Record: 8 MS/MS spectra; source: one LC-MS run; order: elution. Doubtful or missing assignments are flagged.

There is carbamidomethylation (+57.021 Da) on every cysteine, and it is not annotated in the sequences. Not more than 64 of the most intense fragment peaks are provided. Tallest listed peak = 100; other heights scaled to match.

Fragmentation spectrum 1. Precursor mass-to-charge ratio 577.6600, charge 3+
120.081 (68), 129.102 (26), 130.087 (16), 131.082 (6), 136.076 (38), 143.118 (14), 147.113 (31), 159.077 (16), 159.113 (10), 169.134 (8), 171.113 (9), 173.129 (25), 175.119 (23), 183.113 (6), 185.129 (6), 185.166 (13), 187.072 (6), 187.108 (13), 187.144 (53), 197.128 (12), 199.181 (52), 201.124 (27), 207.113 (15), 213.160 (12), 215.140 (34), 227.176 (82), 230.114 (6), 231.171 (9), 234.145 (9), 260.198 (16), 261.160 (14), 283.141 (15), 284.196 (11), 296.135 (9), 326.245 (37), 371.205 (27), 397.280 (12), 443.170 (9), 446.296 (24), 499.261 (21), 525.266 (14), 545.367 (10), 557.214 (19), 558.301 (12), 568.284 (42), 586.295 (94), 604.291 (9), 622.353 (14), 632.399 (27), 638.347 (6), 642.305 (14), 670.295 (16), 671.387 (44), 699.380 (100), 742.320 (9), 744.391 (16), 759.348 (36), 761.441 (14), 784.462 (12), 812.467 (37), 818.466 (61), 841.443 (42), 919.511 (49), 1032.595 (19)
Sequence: QQLLESLSKETDVLK [likely, 80%]
Ion assignments:
m/z 129.102: y_1-H2O
m/z 130.087: y_1-NH3
m/z 147.113: y_1
m/z 260.198: y_2
m/z 699.380: b_6
m/z 919.511: y_8
m/z 1032.595: y_9

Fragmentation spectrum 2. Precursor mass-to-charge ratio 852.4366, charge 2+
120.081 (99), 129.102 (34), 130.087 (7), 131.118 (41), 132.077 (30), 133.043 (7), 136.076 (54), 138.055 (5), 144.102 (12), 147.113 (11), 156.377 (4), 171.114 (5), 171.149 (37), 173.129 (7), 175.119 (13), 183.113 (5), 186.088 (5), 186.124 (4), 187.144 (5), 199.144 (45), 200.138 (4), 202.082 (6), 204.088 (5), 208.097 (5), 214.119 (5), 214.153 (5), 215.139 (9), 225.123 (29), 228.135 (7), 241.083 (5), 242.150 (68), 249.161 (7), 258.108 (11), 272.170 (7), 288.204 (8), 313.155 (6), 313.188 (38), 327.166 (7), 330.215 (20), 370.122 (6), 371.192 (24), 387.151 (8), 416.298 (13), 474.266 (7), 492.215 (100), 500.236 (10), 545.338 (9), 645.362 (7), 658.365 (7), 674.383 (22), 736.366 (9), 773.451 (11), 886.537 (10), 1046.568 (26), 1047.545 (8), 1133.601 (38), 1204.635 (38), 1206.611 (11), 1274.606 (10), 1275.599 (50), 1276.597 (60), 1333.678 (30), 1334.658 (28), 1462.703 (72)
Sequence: IQEEASCLVEELRK [confident, 99%]
Chemical formula: C71H122N20O26S; Matched intensity: 31%; Protein's organism: Mus musculus
Ion assignments:
m/z 129.102: y_1-H2O
m/z 130.087: y_1-NH3
m/z 133.043: C(cam) immonium
m/z 147.113: y_1
m/z 214.153: a_2
m/z 225.123: b_2-NH3
m/z 242.150: b_2
m/z 371.192: b_3
m/z 387.151: int QEE
m/z 416.298: y_3
m/z 500.236: b_4
m/z 545.338: y_4
m/z 674.383: y_5
m/z 773.451: y_6
m/z 886.537: y_7
m/z 1046.568: y_8
m/z 1133.601: y_9
m/z 1204.635: y_10
m/z 1333.678: y_11

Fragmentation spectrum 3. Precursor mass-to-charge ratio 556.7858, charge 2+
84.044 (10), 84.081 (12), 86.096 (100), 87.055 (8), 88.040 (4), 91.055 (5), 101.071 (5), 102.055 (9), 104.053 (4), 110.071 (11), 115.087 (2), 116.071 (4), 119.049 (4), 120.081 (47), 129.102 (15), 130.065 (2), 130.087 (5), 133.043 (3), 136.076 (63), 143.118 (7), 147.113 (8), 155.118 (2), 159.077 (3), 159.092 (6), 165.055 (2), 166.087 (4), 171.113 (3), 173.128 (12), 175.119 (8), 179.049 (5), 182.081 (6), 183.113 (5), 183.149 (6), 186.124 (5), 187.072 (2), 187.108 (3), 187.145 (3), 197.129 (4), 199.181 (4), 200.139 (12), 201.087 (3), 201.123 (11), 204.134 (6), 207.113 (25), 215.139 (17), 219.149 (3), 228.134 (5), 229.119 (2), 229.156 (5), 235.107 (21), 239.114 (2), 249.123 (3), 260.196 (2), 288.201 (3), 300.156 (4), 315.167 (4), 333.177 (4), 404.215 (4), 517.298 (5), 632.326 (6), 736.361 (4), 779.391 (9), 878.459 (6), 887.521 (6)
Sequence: YAVFDLAEGK [confident, 99%]
Chemical formula: C52H77N11O16; Matched intensity: 70%; Protein's organism: Mus musculus
Ion assignments:
m/z 84.044: E-H2O immonium
m/z 84.081: K-NH3 immonium
m/z 86.096: L/I immonium
m/z 88.040: D immonium
m/z 102.055: E immonium
m/z 120.081: F immonium
m/z 129.102: y_1-H2O
m/z 130.087: y_1-NH3
m/z 136.076: Y immonium
m/z 143.118: int AV-CO
m/z 147.113: y_1
m/z 159.077: int EG-CO
m/z 171.113: int AV
m/z 186.124: y_2-H2O
m/z 187.072: int EG
m/z 187.108: y_2-NH3
m/z 201.087: int AE
m/z 201.123: int DL-CO
m/z 204.134: y_2
m/z 207.113: a_2
m/z 229.119: int DL
m/z 235.107: b_2
m/z 300.156: int DLA
m/z 315.167: y_3-H2O
m/z 333.177: y_3
m/z 404.215: y_4
m/z 517.298: y_5
m/z 632.326: y_6
m/z 779.391: y_7
m/z 878.459: y_8

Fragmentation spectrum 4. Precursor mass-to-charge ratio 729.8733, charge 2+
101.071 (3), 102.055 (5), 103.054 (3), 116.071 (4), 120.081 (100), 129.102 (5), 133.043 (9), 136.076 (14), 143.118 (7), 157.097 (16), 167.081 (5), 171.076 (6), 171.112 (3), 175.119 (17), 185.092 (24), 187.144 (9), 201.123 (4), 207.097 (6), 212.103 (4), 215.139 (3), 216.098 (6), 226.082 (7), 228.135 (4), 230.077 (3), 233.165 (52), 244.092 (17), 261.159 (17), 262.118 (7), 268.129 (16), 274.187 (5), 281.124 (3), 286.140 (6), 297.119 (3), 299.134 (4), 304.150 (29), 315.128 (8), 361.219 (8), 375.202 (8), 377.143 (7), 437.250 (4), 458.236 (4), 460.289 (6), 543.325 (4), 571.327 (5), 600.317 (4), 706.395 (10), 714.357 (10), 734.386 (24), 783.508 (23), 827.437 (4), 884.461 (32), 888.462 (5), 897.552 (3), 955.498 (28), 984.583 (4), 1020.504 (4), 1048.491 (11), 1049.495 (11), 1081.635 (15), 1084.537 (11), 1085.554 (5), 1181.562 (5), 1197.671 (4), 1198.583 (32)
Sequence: FINEAGLNYYVR [confident, 99%]
Chemical formula: C68H99N17O19; Matched intensity: 55%; Protein's organism: Mus musculus
Ion assignments:
m/z 102.055: E immonium
m/z 120.081: F immonium
m/z 136.076: Y immonium
m/z 143.118: int GL-CO
m/z 171.112: int GL
m/z 175.119: y_1
m/z 216.098: int NE-CO
m/z 226.082: int NE-H2O
m/z 228.135: int IN
m/z 233.165: a_2
m/z 244.092: int NE
m/z 261.159: b_2
m/z 274.187: y_2
m/z 297.119: int NEA-H2O
m/z 315.128: int NEA
m/z 375.202: b_3
m/z 437.250: y_3
m/z 600.317: y_4
m/z 714.357: y_5
m/z 827.437: y_6
m/z 884.461: y_7
m/z 955.498: y_8
m/z 1084.537: y_9
m/z 1181.562: y_10-NH3
m/z 1198.583: y_10

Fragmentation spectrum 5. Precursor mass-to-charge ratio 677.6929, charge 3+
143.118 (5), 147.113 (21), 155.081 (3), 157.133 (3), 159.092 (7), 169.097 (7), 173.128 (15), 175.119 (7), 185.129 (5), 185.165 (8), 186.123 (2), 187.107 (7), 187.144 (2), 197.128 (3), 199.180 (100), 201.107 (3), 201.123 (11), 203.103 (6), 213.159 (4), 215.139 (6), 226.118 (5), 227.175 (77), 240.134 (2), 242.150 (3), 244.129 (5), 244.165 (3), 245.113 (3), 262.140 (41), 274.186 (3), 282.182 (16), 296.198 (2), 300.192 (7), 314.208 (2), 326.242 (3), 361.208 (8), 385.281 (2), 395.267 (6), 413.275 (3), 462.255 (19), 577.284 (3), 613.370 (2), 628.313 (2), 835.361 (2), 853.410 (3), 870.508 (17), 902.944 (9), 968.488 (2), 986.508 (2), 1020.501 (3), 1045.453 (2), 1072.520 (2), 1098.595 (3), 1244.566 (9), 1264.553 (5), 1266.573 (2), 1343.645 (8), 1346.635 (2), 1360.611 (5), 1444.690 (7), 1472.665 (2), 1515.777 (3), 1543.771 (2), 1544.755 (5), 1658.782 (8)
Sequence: ILVSLLQASRDEEDTVDK [confident, 99%]
Chemical formula: C86H147N23O33; Matched intensity: 72%; Protein's organism: Mus musculus
Ion assignments:
m/z 147.113: y_1
m/z 169.097: int VS-H2O
m/z 173.128: int SL-CO
m/z 185.165: int LV-CO
m/z 187.107: int VS
m/z 199.180: a_2
m/z 201.123: int SL
m/z 213.159: int LV
m/z 227.175: b_2
m/z 242.150: int LQ
m/z 244.129: y_2-H2O
m/z 245.113: y_2-NH3
m/z 262.140: y_2
m/z 282.182: int LVS-H2O
m/z 296.198: int SLL-H2O
m/z 300.192: int LVS
m/z 314.208: int SLL
m/z 326.242: b_3
m/z 361.208: y_3
m/z 385.281: a_4
m/z 395.267: b_4-H2O
m/z 413.275: b_4
m/z 462.255: y_4
m/z 577.284: y_5
m/z 835.361: y_7
m/z 853.410: y_15(2+)
m/z 902.944: y_16(2+)
m/z 1264.553: y_11

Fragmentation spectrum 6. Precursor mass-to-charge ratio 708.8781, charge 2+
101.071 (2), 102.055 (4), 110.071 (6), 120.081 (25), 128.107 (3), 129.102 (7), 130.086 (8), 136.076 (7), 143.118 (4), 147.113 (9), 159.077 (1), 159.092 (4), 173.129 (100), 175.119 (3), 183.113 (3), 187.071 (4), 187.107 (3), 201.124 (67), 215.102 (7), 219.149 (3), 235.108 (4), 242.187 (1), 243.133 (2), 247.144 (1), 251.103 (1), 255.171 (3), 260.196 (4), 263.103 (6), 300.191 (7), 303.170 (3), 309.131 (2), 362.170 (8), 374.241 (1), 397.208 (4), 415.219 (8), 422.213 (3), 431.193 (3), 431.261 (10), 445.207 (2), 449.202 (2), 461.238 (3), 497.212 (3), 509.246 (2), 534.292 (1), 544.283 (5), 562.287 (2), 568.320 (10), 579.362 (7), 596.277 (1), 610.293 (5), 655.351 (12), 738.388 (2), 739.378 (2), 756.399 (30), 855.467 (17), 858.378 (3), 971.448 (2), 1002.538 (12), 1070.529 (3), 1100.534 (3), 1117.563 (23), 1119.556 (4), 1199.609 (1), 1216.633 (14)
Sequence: SIVDFVTSHGNIK [confident, 99%]
Chemical formula: C63H101N17O20; Matched intensity: 84%; Protein's organism: Mus musculus
Ion assignments:
m/z 110.071: H immonium
m/z 120.081: F immonium
m/z 129.102: y_1-H2O
m/z 130.086: y_1-NH3
m/z 147.113: y_1
m/z 173.129: a_2
m/z 183.113: b_2-H2O
m/z 187.107: int VD-CO
m/z 201.124: b_2
m/z 215.102: int VD
m/z 219.149: int FV-CO
m/z 235.108: int DF-CO
m/z 242.187: y_2-H2O
m/z 247.144: int FV
m/z 260.196: y_2
m/z 263.103: int DF
m/z 300.191: b_3
m/z 309.131: int HGN
m/z 362.170: int VDF
m/z 374.241: y_3
m/z 397.208: b_4-H2O
m/z 415.219: b_4
m/z 422.213: int HGNI
m/z 431.261: y_4
m/z 461.238: int VDFV
m/z 534.292: a_5
m/z 562.287: b_5
m/z 568.320: y_5
m/z 655.351: y_6
m/z 738.388: y_7-H2O
m/z 739.378: y_7-NH3
m/z 756.399: y_7
m/z 855.467: y_8
m/z 1002.538: y_9
m/z 1100.534: y_10-NH3
m/z 1117.563: y_10
m/z 1199.609: y_11-NH3
m/z 1216.633: y_11

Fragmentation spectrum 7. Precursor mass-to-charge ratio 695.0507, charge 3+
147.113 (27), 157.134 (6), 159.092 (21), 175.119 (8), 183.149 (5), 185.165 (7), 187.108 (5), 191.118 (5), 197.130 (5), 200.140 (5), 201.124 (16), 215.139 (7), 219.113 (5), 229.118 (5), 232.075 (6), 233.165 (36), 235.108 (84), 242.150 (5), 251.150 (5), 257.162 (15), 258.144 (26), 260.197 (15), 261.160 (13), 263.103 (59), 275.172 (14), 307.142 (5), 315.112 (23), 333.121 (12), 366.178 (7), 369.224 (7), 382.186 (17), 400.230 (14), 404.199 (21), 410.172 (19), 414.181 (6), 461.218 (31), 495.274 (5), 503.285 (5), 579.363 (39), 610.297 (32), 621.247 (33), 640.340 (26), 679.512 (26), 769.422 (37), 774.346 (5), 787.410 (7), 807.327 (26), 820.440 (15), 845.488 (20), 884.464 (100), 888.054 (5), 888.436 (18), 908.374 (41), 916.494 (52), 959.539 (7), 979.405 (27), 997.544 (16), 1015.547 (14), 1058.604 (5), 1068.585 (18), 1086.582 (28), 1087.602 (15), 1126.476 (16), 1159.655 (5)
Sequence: KLQVNGEFVALPFHLDQK [confident, 99%]
Chemical formula: C97H151N25O26; Matched intensity: 37%; Protein's organism: Mus musculus
Ion assignments:
m/z 147.113: y_1
m/z 257.162: y_2-H2O
m/z 258.144: y_2-NH3
m/z 275.172: y_2
m/z 366.178: int HLD
m/z 382.186: int PFH
m/z 495.274: int LPFH
m/z 503.285: y_4
m/z 610.297: int PFHLD
m/z 640.340: y_5
m/z 769.422: b_7
m/z 787.410: y_6
m/z 884.464: y_7
m/z 916.494: b_8
m/z 997.544: y_8
m/z 1015.547: b_9
m/z 1058.604: a_10
m/z 1068.585: y_9
m/z 1086.582: b_10

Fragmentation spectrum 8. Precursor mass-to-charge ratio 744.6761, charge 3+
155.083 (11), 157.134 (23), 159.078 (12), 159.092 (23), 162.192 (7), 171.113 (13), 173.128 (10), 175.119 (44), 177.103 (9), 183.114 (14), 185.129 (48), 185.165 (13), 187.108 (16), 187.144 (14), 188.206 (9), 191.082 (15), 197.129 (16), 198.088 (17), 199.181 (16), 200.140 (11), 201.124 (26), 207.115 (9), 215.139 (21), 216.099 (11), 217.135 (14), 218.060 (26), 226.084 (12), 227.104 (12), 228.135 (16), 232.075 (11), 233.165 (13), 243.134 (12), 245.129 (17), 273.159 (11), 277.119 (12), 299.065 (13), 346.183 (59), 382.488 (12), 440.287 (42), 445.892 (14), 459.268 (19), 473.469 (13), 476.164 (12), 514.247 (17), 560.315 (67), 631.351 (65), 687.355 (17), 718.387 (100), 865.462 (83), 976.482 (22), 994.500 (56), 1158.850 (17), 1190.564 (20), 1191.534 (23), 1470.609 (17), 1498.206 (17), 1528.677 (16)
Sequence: GCASYQNLCALEFSATLGNR [probable, 90%]
Chemical formula: C93H146N28O32S2; Matched intensity: 58%; Protein's organism: Mus musculus
Ion assignments:
m/z 157.134: int AL-CO
m/z 159.078: int AS
m/z 171.113: int LG
m/z 175.119: y_1
m/z 185.129: int AL
m/z 187.144: int TL-CO
m/z 197.129: int TL-H2O
m/z 200.140: int NL-CO
m/z 215.139: int TL
m/z 218.060: b_2
m/z 228.135: int NL
m/z 232.075: int CA
m/z 243.134: int LE
m/z 277.119: int EF
m/z 346.183: y_3
m/z 459.268: y_4
m/z 560.315: y_5
m/z 631.351: y_6
m/z 718.387: y_7
m/z 865.462: y_8
m/z 976.482: y_9-H2O
m/z 994.500: y_9

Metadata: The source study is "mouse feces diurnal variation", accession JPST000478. Taxon: Mus musculus. Experimental condition: material: feces. The proteins were cleaved with trypsin. Instrument: Q Exactive.